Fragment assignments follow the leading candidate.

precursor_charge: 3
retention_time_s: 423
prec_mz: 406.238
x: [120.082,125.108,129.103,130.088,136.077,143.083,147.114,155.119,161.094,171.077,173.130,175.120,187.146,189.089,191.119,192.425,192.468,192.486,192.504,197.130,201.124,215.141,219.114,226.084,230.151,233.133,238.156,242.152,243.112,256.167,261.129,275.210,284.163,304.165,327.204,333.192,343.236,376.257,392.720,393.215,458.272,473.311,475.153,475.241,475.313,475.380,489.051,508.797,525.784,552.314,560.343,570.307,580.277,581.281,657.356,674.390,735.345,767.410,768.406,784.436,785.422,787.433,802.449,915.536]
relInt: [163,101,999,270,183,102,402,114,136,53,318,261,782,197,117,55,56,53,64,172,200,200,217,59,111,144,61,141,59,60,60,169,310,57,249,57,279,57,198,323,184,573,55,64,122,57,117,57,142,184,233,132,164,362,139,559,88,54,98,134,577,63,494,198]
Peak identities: 147.11 y1+; 275.21 y2+; 376.26 y3+; 473.31 y4+; 560.34 y5+; 674.39 y6+; 802.45 y7+; 915.54 y8+; 458.27 y8++; 508.80 y9++; 552.31 y10++; 201.12 b2+; 657.36 b6+; 129.10 y1-H2O+; 130.09 y1-NH3+; 784.44 y7-H2O+; 785.42 y7-NH3+; 392.72 y7-H2O++; 393.22 y7-NH3++; 284.16 b3-H2O+; 173.13 a2+; 161.09 int(ST-CO); 171.08 int(ST-H2O); 187.15 int(TI-CO); 189.09 int(ST); 197.13 int(TI-H2O); 215.14 int(TI); 230.15 int(TK); 242.15 int(IQ); 243.11 int(QN); 327.20 int(PTK)
Peptide call: LSTIQNSPTKK, 99%
Mods: none; Bonds covered: 10 of 10; Taxon: Homo sapiens; Measured neutral mass: 1215.692 Da; Order not fixed by the main ion series: none

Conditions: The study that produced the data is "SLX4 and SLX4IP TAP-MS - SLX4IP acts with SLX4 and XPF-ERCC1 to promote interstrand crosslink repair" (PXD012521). The sample material stems from Homo sapiens. Sample details: strain: HEK293T; material: cells; genotype: stable expression of C-terminal SFB-tagged SLX4IP; treatment: mitomycin C; dose: 100 ng/ml; time: 24 h; extract: tandem affinity purification (streptavidin and S-protein beads). The protein sample was treated with trypsin for digestion. Run on Q Exactive, fragmented with HCD.